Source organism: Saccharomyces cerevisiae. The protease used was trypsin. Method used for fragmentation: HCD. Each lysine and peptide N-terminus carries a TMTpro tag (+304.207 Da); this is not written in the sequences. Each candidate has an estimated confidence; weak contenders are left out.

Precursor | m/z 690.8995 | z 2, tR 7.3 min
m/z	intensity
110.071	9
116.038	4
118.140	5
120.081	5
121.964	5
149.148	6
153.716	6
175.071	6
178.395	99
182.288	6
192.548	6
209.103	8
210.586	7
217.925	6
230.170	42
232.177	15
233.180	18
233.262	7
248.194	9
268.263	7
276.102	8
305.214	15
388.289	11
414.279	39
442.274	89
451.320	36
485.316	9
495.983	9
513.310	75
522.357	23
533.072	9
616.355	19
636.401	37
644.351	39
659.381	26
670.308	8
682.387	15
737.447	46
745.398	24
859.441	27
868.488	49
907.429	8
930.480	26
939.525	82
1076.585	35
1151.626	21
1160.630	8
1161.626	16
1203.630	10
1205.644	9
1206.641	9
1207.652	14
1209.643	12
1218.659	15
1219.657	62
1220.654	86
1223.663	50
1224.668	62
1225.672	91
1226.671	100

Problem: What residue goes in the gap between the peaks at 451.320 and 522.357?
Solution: The spacing comes out at 71.037. That corresponds to alanine (A), residue mass 71.037.

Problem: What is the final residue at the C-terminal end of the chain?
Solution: That is lysine (K).

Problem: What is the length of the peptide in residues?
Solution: The peptide has 7 residues.

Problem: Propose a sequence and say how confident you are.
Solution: HAMTNAK
Posterior probability: 0.99
Also possible: n/a

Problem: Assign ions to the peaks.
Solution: 451.320 y1 +K, 522.357 y2 +A, 636.401 y3 +N, 737.447 y4 +T, 868.488 y5 +M, 939.525 y6 +A, 442.274 b1 +H, 513.310 b2 +A, 644.351 b3 +M, 745.398 b4 +T, 859.441 b5 +N, 930.480 b6 +A, 414.279 a1, 485.316 a2, 616.355 a3, 682.387 precursor-NH3++, 110.071 H immonium, 305.214 intact tag

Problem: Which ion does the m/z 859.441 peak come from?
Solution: m/z 859.441: b5, the first 5 residues (HAMTN), charge 1+.

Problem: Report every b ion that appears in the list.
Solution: b1, b2, b3, b4, b5 and b6.

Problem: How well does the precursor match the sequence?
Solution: Using the theoretical m/z of 690.8993, one obtains an error of +0.3 ppm.